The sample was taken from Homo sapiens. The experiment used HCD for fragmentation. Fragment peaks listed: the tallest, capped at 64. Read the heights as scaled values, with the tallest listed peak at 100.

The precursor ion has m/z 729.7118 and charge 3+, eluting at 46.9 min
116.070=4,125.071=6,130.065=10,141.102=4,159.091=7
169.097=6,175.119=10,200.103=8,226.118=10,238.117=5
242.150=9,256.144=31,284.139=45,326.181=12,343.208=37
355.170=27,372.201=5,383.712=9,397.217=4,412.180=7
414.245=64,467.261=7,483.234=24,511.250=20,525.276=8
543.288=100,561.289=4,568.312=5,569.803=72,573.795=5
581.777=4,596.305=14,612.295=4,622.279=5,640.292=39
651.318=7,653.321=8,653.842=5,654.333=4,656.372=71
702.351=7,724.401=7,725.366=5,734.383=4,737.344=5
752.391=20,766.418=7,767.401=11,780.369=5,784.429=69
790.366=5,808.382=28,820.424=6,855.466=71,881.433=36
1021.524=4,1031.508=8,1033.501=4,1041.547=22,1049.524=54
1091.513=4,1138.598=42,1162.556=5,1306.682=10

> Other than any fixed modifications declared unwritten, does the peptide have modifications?
Modifications to report: none.

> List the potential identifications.
AGLPGAEGVEPAPWAQLEAPAR 0.99

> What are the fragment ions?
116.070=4 [?],125.071=6 [?],130.065=10 [?],141.102=4 [internal-PA-CO],159.091=7 [immonium W]
169.097=6 [internal-PA],175.119=10 [y1],200.103=8 [internal-AQ],226.118=10 [internal-PGA],238.117=5 [?]
242.150=9 [b3],256.144=31 [internal-PW-CO],284.139=45 [internal-PW],326.181=12 [y3-NH3],343.208=37 [y3]
355.170=27 [?],372.201=5 [?],383.712=9 [y7-H2O 2+],397.217=4 [y4-NH3],412.180=7 [internal-PGAEG]
414.245=64 [y4],467.261=7 [b6],483.234=24 [internal-PWAQ],511.250=20 [internal-PGAEGV],525.276=8 [y5-H2O]
543.288=100 [y5],561.289=4 [y10-NH3 2+],568.312=5 [a7],569.803=72 [y10 2+],573.795=5 [?]
581.777=4 [?],596.305=14 [b7],612.295=4 [?],622.279=5 [?],640.292=39 [?]
651.318=7 [?],653.321=8 [b8],653.842=5 [y12 2+],654.333=4 [?],656.372=71 [y6]
702.351=7 [?],724.401=7 [a9],725.366=5 [?],734.383=4 [b9-H2O],737.344=5 [?]
752.391=20 [b9],766.418=7 [y7-H2O],767.401=11 [y7-NH3],780.369=5 [?],784.429=69 [y7]
790.366=5 [?],808.382=28 [?],820.424=6 [?],855.466=71 [y8],881.433=36 [b10]
1021.524=4 [y20-NH3 2+],1031.508=8 [b12-H2O],1033.501=4 [?],1041.547=22 [y9],1049.524=54 [b12]
1091.513=4 [?],1138.598=42 [y10],1162.556=5 [?],1306.682=10 [y12]